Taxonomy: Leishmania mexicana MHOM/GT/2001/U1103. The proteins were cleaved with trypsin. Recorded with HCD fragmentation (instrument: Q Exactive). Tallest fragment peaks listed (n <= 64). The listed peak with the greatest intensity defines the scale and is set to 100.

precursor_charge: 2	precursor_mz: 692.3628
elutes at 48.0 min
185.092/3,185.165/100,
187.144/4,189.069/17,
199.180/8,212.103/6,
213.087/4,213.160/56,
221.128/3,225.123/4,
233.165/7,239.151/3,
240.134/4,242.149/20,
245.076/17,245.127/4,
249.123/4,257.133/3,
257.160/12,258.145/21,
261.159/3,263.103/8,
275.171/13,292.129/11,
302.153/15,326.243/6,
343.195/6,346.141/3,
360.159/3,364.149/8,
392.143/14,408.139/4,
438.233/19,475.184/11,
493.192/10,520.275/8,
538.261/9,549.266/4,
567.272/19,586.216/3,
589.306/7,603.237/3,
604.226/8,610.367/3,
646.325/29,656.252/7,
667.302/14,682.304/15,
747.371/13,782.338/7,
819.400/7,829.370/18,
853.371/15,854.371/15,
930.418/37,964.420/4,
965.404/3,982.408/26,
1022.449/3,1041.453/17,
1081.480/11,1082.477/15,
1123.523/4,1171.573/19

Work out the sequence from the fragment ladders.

The precursor at m/z 692.3628, charge 2+, has a neutral mass of 1382.711 Da.

y series, reading in from the C-terminus, initial value water plus a proton (19.018):
y2 275.171: +256.153 = a gap, perhaps K + Q
y3 438.233: +163.062 = Y
y4 567.272: +129.039 = E
y5 682.304: +115.032 = D
y6 829.370: +147.066 = F
y7 930.418: +101.048 = T
y9 1171.573: +241.155 = a gap, perhaps L/I + Q
The whole peptide (MH+) lies 212.15 above the last y ion, matching a gap, perhaps L/I + V

Take a proton (1.007) as the start and read the b series from the N-terminus:
b2 213.160: +212.153 = a gap, perhaps L/I + V
b3 326.243: +113.083 = L/I

The complement of y 930.418 lies 128.06 from b 326.243: Q

So far the sequence reads (212.153 Da)LQTFDEY(256.153 Da), with masses in place of the unread parts. L = Leu or Ile.

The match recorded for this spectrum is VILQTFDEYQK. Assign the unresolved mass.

212.153 = VI (calculated 212.152)
256.153 = QK (calculated 256.154)
Total: 1382.708 Da calculated, 1382.711 Da from the precursor.

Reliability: 0.99
Interpreted peaks: {"a2+": 185.17, "b2+": 213.16, "int. TF-CO": 221.13, "int. LQ": 242.15, "int. DE": 245.08, "int. TF": 249.12, "y2-H2O+": 257.16, "y2-NH3+": 258.15, "int. FD": 263.10, "y2+": 275.17, "int. YQ": 292.13, "b3+": 326.24, "int. LQT": 343.20, "int. TFD-H2O": 346.14, "int. TFD": 364.15, "int. FDE": 392.14, "int. DEY": 408.14, "y3+": 438.23, "int. TFDE": 493.19, "y4-H2O+": 549.27, "y4+": 567.27, "y5+": 682.30, "y6+": 829.37, "y7+": 930.42, "y8-NH3+": 1041.45, "y9+": 1171.57}